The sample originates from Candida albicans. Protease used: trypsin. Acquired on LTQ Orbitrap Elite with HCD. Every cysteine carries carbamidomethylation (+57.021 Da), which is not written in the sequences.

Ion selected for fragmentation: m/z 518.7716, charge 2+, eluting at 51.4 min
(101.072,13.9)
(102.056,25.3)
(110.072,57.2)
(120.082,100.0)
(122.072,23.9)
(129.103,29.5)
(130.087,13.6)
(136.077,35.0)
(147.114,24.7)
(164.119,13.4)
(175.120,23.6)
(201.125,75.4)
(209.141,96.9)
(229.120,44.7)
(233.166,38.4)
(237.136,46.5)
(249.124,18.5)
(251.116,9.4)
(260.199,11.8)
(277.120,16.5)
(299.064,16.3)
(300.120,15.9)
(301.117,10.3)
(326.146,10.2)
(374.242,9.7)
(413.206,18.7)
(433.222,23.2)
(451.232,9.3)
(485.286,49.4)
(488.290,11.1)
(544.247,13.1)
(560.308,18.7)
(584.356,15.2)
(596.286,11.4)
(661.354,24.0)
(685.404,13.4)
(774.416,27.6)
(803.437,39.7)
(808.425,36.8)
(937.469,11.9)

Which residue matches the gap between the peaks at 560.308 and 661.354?
With a residue mass of 101.048, threonine (T) matches the gap of 101.046.

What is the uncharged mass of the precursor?
The m/z less the proton mass (1.00728), all multiplied by 2, is 1035.529 Da.

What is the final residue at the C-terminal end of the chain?
That is lysine (K).

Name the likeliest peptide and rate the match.
VEFTGENLK (99%)

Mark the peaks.
102.056  imm E
120.082  imm F
129.103  y1-H2O
130.087  y1-NH3
147.114  y1
201.125  a2
229.120  b2
260.199  y2
301.117  internal-GEN
374.242  y3
560.308  y5
661.354  y6
808.425  y7
937.469  y8